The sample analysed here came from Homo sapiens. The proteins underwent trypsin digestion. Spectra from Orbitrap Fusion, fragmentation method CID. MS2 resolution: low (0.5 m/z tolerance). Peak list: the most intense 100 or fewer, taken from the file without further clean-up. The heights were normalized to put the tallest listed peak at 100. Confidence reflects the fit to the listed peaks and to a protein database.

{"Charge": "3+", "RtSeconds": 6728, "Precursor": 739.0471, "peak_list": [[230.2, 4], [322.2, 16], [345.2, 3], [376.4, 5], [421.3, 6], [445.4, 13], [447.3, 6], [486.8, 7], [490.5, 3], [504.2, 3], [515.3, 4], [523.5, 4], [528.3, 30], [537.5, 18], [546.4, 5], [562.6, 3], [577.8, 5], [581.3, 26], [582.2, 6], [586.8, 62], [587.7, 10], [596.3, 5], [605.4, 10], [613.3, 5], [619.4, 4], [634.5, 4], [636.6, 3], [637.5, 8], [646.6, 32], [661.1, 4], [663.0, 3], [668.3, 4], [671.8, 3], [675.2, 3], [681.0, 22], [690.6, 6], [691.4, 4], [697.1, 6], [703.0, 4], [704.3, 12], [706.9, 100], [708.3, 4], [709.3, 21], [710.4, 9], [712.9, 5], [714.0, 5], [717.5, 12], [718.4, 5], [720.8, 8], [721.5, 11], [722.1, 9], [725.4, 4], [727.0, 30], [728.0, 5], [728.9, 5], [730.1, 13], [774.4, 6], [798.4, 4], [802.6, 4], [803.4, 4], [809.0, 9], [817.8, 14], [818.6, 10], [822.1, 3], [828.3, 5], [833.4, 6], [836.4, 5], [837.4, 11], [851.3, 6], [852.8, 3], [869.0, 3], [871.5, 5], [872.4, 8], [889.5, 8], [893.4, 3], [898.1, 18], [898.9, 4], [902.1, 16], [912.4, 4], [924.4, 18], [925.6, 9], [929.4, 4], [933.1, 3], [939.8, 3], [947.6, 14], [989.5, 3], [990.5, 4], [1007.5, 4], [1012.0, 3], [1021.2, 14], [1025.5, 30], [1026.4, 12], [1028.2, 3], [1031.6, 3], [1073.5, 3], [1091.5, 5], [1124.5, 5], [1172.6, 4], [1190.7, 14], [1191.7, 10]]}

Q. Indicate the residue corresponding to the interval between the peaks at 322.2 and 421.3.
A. Between the peaks lies a gap of 99.1, matching valine (V), for which the residue mass is 99.1.

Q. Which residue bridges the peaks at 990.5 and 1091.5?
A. The step is 101.0; threonine (T) has residue mass 101.0 and matches it.

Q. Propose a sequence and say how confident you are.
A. [TMT6plex]-ISSSVDATTVTSQQC[Carbamidomethyl]VFR
Estimated confidence: almost certain

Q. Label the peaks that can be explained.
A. [(322.2, "y2"), (421.3, "y3"), (445.4, "b7++"), (537.5, "b9-H2O++"), (581.3, "y4"), (582.2, "y4 isotope"), (586.8, "b10-H2O++"), (613.3, "y10++"), (637.5, "b11-H2O++"), (646.6, "b11++"), (681.0, "b12-H2O++"), (709.3, "y5"), (710.4, "y5 isotope"), (809.0, "b14-H2O++"), (817.8, "b14++"), (837.4, "y6"), (871.5, "b7-H2O"), (889.5, "b7"), (893.4, "y16++"), (898.1, "b15++"), (924.4, "y7"), (947.6, "b16++"), (990.5, "b8"), (1007.5, "y8-H2O"), (1021.2, "b17++"), (1025.5, "y8"), (1026.4, "y8 isotope"), (1091.5, "b9"), (1124.5, "y9"), (1172.6, "b10-H2O"), (1190.7, "b10"), (1191.7, "b10 isotope")]